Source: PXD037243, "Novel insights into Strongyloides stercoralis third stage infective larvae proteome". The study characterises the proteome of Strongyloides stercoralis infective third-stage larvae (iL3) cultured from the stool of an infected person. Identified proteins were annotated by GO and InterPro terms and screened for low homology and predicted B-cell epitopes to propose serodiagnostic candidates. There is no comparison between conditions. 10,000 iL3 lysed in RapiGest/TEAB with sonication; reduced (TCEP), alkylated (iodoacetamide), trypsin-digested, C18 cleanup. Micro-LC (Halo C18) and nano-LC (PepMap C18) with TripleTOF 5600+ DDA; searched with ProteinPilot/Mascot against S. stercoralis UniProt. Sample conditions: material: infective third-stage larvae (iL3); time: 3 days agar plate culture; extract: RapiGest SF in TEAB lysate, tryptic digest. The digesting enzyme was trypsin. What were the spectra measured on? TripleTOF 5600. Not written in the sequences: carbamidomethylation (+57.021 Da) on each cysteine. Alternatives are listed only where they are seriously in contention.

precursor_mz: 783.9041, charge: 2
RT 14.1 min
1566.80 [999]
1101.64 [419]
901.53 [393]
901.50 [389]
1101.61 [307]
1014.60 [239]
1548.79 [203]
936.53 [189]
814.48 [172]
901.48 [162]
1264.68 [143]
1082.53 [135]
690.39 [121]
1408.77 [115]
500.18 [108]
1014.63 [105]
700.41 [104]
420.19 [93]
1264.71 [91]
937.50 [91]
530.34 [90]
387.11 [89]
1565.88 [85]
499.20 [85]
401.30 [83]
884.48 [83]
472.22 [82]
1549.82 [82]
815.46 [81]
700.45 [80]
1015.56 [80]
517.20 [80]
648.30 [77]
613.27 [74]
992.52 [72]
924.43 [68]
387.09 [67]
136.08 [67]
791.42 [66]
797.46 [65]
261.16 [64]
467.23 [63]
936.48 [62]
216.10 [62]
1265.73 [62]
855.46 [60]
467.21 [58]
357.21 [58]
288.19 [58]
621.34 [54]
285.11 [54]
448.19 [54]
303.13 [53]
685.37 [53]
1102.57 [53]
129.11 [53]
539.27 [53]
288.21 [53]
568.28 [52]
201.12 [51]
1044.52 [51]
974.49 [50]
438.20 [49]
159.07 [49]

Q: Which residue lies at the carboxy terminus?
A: R = arginine.

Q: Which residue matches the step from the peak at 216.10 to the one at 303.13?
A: For a gap of 87.03, the match is serine (S), with residue mass 87.03.

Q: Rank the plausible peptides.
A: SAGSYSLSNGIEIIR
Confidence in the match: fairly high

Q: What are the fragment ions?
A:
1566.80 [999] [?]
1101.64 [419] [y10]
901.53 [393] [?]
901.50 [389] [y8]
1101.61 [307] [?]
1014.60 [239] [y9]
1548.79 [203] [?]
936.53 [189] [?]
814.48 [172] [y7]
901.48 [162] [?]
1264.68 [143] [y11]
1082.53 [135] [?]
690.39 [121] [?]
1408.77 [115] [y13]
500.18 [108] [?]
1014.63 [105] [?]
700.41 [104] [?]
420.19 [93] [?]
1264.71 [91] [?]
937.50 [91] [?]
530.34 [90] [y4]
387.11 [89] [?]
1565.88 [85] [?]
499.20 [85] [?]
401.30 [83] [?]
884.48 [83] [y8-NH3]
472.22 [82] [?]
1549.82 [82] [?]
815.46 [81] [?]
700.45 [80] [?]
1015.56 [80] [?]
517.20 [80] [?]
648.30 [77] [b7-H2O]
613.27 [74] [?]
992.52 [72] [?]
924.43 [68] [?]
387.09 [67] [?]
136.08 [67] [immonium Y]
791.42 [66] [?]
797.46 [65] [y7-NH3]
261.16 [64] [?]
467.23 [63] [?]
936.48 [62] [?]
216.10 [62] [b3]
1265.73 [62] [?]
855.46 [60] [?]
467.21 [58] [?]
357.21 [58] [?]
288.19 [58] [?]
621.34 [54] [?]
285.11 [54] [?]
448.19 [54] [?]
303.13 [53] [b4]
685.37 [53] [?]
1102.57 [53] [?]
129.11 [53] [?]
539.27 [53] [?]
288.21 [53] [?]
568.28 [52] [?]
201.12 [51] [?]
1044.52 [51] [?]
974.49 [50] [?]
438.20 [49] [?]
159.07 [49] [?]

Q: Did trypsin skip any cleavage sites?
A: There are none.

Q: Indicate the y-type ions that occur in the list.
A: y4, y7, y8, y9, y10, y11 and y13.